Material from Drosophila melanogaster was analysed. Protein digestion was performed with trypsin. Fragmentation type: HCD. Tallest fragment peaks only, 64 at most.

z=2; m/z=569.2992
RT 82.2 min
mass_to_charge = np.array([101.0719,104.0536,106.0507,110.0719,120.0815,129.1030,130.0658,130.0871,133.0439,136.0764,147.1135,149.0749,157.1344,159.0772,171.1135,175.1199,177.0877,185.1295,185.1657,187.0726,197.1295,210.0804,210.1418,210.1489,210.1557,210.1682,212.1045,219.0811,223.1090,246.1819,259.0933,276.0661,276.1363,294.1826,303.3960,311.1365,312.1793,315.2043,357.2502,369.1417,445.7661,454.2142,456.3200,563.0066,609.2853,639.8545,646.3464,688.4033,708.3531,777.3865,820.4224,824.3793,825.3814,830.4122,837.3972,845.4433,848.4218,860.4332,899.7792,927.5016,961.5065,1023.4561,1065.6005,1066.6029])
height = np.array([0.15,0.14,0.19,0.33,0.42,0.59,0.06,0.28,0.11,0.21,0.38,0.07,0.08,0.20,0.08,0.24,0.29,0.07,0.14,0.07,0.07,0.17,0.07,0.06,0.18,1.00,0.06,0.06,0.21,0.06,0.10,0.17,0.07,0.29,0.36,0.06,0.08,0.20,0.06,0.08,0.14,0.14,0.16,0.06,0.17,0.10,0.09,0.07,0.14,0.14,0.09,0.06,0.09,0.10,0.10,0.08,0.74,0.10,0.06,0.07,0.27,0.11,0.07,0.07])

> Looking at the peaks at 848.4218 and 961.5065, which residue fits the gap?
Spacing 113.0847 -> leucine or isoleucine (L/I), residue mass 113.0841.

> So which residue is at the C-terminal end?
Serine, i.e. S.

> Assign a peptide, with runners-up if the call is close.
KSTLTDMAIAS
P(correct): 99%

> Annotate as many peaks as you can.
b8 at 848.4218, y2 at 177.0877, b9 at 961.5065, y2-H2O at 159.0772, y1 at 106.0507, imm(M) at 104.0536, b7 at 777.3865, b8-H2O at 830.4122, b6 at 646.3464, a8 at 820.4224